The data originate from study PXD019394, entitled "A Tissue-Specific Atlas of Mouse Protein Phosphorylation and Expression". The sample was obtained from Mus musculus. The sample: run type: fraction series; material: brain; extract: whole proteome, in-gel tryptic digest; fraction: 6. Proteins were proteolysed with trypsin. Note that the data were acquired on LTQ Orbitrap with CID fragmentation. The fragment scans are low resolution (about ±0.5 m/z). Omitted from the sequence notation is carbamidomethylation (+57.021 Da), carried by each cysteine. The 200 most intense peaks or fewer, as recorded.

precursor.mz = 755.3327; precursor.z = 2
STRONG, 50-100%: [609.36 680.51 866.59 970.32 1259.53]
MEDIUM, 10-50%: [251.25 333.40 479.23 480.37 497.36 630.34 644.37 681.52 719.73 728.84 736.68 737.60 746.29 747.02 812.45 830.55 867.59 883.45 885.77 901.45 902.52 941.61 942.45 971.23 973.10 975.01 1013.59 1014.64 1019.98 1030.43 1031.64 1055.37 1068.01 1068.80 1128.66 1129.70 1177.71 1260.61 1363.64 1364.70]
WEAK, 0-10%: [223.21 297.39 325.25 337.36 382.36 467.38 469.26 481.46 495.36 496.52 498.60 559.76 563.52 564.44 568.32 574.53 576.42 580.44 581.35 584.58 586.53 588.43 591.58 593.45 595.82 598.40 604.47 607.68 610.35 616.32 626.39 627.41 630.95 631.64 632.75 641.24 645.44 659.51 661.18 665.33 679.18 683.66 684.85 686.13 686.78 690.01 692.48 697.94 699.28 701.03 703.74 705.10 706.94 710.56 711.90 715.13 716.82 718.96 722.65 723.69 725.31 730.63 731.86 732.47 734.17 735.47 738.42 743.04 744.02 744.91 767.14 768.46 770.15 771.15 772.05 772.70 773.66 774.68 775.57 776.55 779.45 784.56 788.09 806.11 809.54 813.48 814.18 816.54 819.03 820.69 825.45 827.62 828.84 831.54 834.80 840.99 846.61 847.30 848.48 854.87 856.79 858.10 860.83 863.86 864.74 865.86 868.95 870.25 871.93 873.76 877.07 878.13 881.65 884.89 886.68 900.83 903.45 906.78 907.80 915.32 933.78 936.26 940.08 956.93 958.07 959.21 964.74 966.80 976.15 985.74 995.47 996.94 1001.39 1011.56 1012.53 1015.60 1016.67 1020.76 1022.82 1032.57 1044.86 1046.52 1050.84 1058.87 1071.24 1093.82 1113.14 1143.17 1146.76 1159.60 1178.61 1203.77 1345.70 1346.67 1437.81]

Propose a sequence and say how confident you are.
SYMDFWAEFWK
Conf.: 99%

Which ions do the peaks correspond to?
333.40 (y(2)), 480.37 (y(3)), 609.36 (y(4)), 680.51 (y(5)), 866.59 (y(6)), 1013.59 (y(7)), 1128.66 (y(8)), 1259.53 (y(9)), 630.34 (y(9)^2), 251.25 (b(2)), 497.36 (b(4)), 644.37 (b(5)), 830.55 (b(6)), 901.45 (b(7)), 1030.43 (b(8)), 1177.71 (b(9)), 1363.64 (b(10)), 848.48 (y(6)-18), 479.23 (b(4)-18), 812.45 (b(6)-18), 883.45 (b(7)-18), 1012.53 (b(8)-18), 1159.60 (b(9)-18), 1345.70 (b(10)-18), 223.21 (a(2)), 469.26 (a(4)), 746.29 (p-18^2), 481.46 (y(3) iso1), 610.35 (y(4) iso1), 645.44 (b(5) iso1), 681.52 (y(5) iso1), 813.48 (b(6)-18 iso1), 831.54 (b(6) iso1), 867.59 (y(6) iso1), 902.52 (b(7) iso1), 1014.64 (y(7) iso1), 1129.70 (y(8) iso1), 1178.61 (b(9) iso1), 1260.61 (y(9) iso1), 1346.67 (b(10)-18 iso1), 1364.70 (b(10) iso1)

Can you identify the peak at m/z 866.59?
The signal at m/z 866.59 is annotated y(6): the last 6 residues (WAEFWK), charge 1+.

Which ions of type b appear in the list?
b2, b4, b5, b6, b7, b8, b9 and b10.